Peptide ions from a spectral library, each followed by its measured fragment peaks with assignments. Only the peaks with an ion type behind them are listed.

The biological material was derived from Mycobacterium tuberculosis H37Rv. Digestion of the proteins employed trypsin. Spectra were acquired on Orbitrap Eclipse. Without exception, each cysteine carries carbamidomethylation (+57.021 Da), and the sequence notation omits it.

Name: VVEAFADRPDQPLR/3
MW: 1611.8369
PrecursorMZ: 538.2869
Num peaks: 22
120.081 54 immonium F
171.149 337 a(2)
175.119 105 y(1)
199.144 112 b(2)
201.123 29 int VE-CO
229.119 26 int VE
328.188 33 b(3)
368.229 23 y(3)-NH3
385.258 23 y(3)
441.252 152 y(7) 2+
495.304 35 y(4)-H2O
496.294 19 y(4)-NH3
498.766 48 y(8) 2+
513.315 224 y(4)
534.284 128 y(9) 2+
607.817 190 y(10) 2+
643.336 345 y(11) 2+
698.852 96 y(12)-H2O 2+
707.858 999 y(12) 2+
725.393 70 y(6)
757.393 155 y(13) 2+
1050.534 18 y(9)-NH3
Confidence: 0.99

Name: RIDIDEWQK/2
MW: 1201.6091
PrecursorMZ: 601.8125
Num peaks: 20
129.102 570 y(1)-H2O
130.086 259 y(1)-NH3
147.113 389 y(1)
159.091 467 immonium W
257.160 107 y(2)-H2O
258.146 352 y(2)-NH3
275.171 153 y(2)
385.221 169 b(3)
461.255 101 y(3)
498.303 93 b(4)
590.296 137 y(4)
592.810 145 parent-H2O 2+
593.302 437 parent-NH3 2+
613.333 540 b(5)
742.377 999 b(6)
818.418 110 y(6)
900.463 273 a(7)
928.458 623 b(7)
1028.526 125 a(8)
1056.512 390 b(8)
Confidence: 0.99